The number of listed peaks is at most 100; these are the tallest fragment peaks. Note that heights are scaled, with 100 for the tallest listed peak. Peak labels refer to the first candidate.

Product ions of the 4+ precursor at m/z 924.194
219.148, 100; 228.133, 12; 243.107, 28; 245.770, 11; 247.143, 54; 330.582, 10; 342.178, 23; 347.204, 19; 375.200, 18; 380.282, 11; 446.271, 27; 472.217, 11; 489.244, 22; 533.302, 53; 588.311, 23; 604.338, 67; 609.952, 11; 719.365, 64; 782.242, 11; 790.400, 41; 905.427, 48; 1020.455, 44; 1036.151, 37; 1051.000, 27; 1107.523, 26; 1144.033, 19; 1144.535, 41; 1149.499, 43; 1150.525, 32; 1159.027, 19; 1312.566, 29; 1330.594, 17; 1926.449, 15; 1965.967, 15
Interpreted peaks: a2 219.148; int VQ 228.133; int QN 243.107; b2 247.143; int VQN 342.178; y3 347.204; b3 375.200; y4 446.271; b4-NH3 472.217; b4 489.244; y5 533.302; b5 588.311; y6 604.338; y7 719.365; y8 790.400; y9 905.427; y10 1020.455; y29^3 1036.151; y19^2 1051.000; y21^2 1144.033; y21^2 iso1 1144.535; y11 1149.499; y12 1312.566
Best candidate: FVQNVGYDADGKLADPIKYSSLYEDDADASVTAR
Probability correct: 0.90
Modifications: none
Molecular formula: C162H245N41O58
Calculated mass: 3692.7482 Da
Matched intensity: 83%
Cleavages seen: 16 of 33
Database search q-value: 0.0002
From protein: Conserved membrane protein (MSMEI_0310, I7G1K3)
Species: Mycolicibacterium smegmatis
Observed mass: 3692.747 Da
Stretches of unproven order: F1-V2, G6-L13, A14-D15, P16-L22, T32-R34

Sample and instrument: Sample organism: Mycolicibacterium smegmatis. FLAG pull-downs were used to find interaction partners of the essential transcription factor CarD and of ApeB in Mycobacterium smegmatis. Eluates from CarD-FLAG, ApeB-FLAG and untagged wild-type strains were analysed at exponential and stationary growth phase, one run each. Sample conditions: material: cells; genotype: CarD-FLAG; treatment: anhydrotetracycline induction; dose: 1 ng/mL anhydrotetracycline; time: stationary phase (24 h); medium: Middlebrook 7H9 with 0.2% glycerol and 0.05% Tween 80; extract: anti-FLAG immunoprecipitation eluate. Enzymatic digestion was performed using trypsin. These are HCD spectra acquired on Orbitrap Fusion Lumos.